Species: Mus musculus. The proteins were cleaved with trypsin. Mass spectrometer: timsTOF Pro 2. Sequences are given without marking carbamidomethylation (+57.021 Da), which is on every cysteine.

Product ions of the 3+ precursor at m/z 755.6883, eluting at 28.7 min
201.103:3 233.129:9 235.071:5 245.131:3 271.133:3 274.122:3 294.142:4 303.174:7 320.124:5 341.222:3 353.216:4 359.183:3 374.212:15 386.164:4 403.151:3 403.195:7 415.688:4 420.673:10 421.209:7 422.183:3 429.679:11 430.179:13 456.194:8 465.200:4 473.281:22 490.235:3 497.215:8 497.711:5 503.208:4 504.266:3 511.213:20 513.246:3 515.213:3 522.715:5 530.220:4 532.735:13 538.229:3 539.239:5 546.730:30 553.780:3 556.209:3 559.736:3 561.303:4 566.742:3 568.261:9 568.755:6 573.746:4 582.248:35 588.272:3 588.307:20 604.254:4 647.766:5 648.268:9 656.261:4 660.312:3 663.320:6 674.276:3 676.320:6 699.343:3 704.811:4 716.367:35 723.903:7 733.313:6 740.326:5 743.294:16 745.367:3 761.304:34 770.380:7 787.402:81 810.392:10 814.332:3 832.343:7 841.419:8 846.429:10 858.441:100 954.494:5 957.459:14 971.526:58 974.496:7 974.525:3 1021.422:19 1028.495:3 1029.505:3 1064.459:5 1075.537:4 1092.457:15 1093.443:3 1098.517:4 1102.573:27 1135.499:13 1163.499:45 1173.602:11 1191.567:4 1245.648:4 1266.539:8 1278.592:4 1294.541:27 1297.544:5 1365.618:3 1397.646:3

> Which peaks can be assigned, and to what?
* 303.174 = y(2) +QR
* 374.212 = y(3) +A
* 473.281 = y(4) +V
* 588.307 = y(5) +D
* 716.367 = y(6) +Q
* 787.402 = y(7) +A
* 858.441 = y(8) +A
* 971.526 = y(9) +L
* 1102.573 = y(10) +M
* 1173.602 = y(11) +A
* 674.276 = b(6)
* 761.304 = b(7) +S
* 429.679 = b(8)++ +P
* 1021.422 = b(9) +Y
* 511.213 = b(9)++
* 1092.457 = b(10) +A
* 546.730 = b(10)++
* 1163.499 = b(11) +A
* 582.248 = b(11)++
* 1294.541 = b(12) +M
* 647.766 = b(12)++
* 699.343 = y(6)-NH3
* 770.380 = y(7)-NH3
* 841.419 = y(8)-NH3
* 421.209 = y(8)-NH3++
* 954.494 = y(9)-NH3
* 656.261 = b(6)-H2O
* 743.294 = b(7)-H2O
* 420.673 = b(8)-H2O++
* 573.746 = b(11)-NH3++
* 733.313 = a(7)
* 1064.459 = a(10)
* 1135.499 = a(11)
* 1266.539 = a(12)
* 245.131 = internal ML
* 274.122 = internal AAM
* 386.164 = internal AAQD
* 403.195 = internal PYAA

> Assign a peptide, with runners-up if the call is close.
ADRDESSPYAAMLAAQDVAQR, confident, 99%

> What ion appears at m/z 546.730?
m/z 546.730 is due to b(10)++, that is, the first 10 residues (ADRDESSPYA), charge 2+.

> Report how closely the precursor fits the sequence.
Computed m/z 755.6903, giving -2.7 ppm error.

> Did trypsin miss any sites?
The sequence shows 1: after R3.